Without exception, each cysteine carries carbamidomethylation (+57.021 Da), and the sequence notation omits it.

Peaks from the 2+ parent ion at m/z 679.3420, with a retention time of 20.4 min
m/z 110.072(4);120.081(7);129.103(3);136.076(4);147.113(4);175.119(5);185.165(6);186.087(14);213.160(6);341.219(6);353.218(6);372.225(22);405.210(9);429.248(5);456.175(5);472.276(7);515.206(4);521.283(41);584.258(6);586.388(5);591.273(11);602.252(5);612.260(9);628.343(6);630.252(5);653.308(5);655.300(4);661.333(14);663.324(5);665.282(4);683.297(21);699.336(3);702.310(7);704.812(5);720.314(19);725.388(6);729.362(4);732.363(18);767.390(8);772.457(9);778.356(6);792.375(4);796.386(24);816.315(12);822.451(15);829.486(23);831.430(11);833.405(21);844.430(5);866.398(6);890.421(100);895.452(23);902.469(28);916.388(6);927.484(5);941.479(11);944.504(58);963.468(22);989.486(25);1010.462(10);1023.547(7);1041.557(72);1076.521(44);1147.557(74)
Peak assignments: 147.113: y1, 586.388: y6, 772.457: y8, 829.486: y9, 944.504: y10, 1041.557: y11, 521.283: y11++, 186.087: b2, 129.103: y1-H2O, 927.484: y10-NH3, 1023.547: y11-H2O, 341.219: internal GVAL, 456.175: internal PN[+0.9840]GGE
Match: ANMPN[+0.9840]GGEGVALVK - 99%
Theoretical neutral mass: 1356.6708 Da; Intensity explained: 27%; Backbone bonds with an ion: 7 of 13; Source protein: Thiopurine S-methyltransferase (PPAR00522_LOCUS8083, A0A6U0VE35); Protein positions: 154-167; Observed mass: 1356.669 Da

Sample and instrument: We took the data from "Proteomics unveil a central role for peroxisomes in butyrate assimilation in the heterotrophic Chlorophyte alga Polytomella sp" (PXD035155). The sample was sourced from Polytomella sp. SAG 198.80. Experimental condition: strain: SAG 198.80; material: cells; medium: HBP medium with butyrate (1 gC/L); time: exponential growth phase. Proteins were digested with trypsin. The peptides were measured on Q Exactive HF.